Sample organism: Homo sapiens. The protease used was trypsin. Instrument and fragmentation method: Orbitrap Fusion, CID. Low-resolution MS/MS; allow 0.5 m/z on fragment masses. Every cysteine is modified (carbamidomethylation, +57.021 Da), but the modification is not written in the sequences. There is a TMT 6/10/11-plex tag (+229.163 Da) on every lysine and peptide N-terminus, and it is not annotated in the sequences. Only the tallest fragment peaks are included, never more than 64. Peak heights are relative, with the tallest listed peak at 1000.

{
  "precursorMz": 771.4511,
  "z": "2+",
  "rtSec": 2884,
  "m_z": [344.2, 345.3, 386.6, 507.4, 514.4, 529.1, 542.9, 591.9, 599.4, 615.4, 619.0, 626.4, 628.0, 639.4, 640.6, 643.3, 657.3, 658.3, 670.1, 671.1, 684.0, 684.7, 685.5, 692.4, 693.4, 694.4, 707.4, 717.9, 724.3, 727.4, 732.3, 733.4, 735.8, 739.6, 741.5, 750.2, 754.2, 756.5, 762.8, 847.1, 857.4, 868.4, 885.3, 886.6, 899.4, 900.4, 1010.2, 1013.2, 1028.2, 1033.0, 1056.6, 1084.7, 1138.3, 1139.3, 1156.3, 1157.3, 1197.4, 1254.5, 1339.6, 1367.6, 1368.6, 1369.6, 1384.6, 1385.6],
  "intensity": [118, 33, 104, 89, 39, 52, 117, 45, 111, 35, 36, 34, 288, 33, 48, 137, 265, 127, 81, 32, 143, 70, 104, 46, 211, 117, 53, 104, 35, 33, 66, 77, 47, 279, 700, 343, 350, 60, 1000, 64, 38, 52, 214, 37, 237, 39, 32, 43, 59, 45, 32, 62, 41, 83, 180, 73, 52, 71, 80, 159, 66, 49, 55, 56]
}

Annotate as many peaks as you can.
529.1,y5
657.3,y6 +Q
899.4,y8 +LE
1156.3,y10 +QE
643.3,b3 +RQE
885.3,b5 +LE
507.4,b6^2 +Q
542.9,b7^2 +A
599.4,b8^2 +L
1254.5,b9 +G
628.0,b9^2
1367.6,b10 +I
868.4,b5-NH3
615.4,a3
857.4,a5
658.3,y6 isotope
900.4,y8 isotope
1157.3,y10 isotope
1368.6,b10 isotope

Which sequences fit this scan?
RQELEQALGIR
Confidence in the match: 0.99